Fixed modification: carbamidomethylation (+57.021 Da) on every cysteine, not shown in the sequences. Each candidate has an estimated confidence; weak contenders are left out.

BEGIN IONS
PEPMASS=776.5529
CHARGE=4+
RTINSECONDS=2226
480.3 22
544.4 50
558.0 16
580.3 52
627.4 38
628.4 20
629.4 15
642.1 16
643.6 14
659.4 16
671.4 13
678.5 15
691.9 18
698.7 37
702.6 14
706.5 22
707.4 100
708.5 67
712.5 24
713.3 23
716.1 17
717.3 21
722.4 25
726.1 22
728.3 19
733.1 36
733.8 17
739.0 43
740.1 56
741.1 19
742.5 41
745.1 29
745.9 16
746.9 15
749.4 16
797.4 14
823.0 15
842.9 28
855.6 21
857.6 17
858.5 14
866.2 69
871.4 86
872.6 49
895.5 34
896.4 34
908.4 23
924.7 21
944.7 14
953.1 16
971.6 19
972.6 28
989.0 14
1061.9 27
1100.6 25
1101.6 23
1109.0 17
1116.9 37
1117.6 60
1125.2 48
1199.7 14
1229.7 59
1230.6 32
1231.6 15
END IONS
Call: RQCVPTEPCEDAEDDCGNDFQCSTGR [fairly high]
Elemental formula: C119H183N39O51S4 | Mass error: +0.5 ppm | Bonds covered: 7 of 25 | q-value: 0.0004 | Organism: Homo sapiens | Observed mass: 3102.182 Da | Stretches of unproven order: R1-V4, P5-T6, P8-A12, E13-D19, C22-R26
Peak identities: {"b7": 871.4, "y6": 708.5, "y5": 580.3, "b4": 544.4, "b7 M+1": 872.6, "b19(2+)": 1125.2, "b6": 742.5, "y19(2+)": 1116.9, "b12(2+)": 722.4, "a9": 1100.6, "y7": 855.6}

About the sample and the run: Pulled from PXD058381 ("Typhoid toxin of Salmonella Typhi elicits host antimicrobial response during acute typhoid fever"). Taxon: Homo sapiens. Experimental condition: material: blood plasma, immunodepleted of 14 abundant proteins. Digestion: trypsin. Measured on LTQ Orbitrap Elite (CID). Fragment masses are of low resolution, good to about 0.5 m/z.